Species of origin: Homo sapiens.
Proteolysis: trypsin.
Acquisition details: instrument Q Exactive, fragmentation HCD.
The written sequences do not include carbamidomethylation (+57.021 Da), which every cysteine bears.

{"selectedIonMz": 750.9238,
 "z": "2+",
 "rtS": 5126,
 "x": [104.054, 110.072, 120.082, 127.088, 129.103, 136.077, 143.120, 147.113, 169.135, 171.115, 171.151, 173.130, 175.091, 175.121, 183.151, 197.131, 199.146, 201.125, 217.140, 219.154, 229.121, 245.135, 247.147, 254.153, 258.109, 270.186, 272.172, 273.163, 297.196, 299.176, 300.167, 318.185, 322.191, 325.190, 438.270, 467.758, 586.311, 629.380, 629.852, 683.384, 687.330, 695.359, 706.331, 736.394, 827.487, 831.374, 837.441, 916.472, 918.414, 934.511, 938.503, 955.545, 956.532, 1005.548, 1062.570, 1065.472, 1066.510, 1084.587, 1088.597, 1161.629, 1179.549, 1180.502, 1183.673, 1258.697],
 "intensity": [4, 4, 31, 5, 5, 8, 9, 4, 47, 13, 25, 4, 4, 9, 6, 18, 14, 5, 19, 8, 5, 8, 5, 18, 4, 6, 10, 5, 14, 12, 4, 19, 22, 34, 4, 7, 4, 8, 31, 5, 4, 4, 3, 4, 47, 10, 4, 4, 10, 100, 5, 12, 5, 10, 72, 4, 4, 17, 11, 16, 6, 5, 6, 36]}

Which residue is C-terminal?
Arginine [R].

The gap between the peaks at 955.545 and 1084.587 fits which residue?
Measured gap 129.042 versus residue mass 129.043: a match to glutamate (E).

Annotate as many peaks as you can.
175.121 y1, 272.172 y2, 629.380 y5, 827.487 y7, 955.545 y8, 1084.587 y9, 1183.673 y10, 171.115 b2, 318.185 b3, 143.120 a2, 120.082 immonium F

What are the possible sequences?
AVFVEQPTPFLPR
Reliability: near certain

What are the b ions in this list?
b2 and b3.

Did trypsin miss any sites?
Zero missed sites.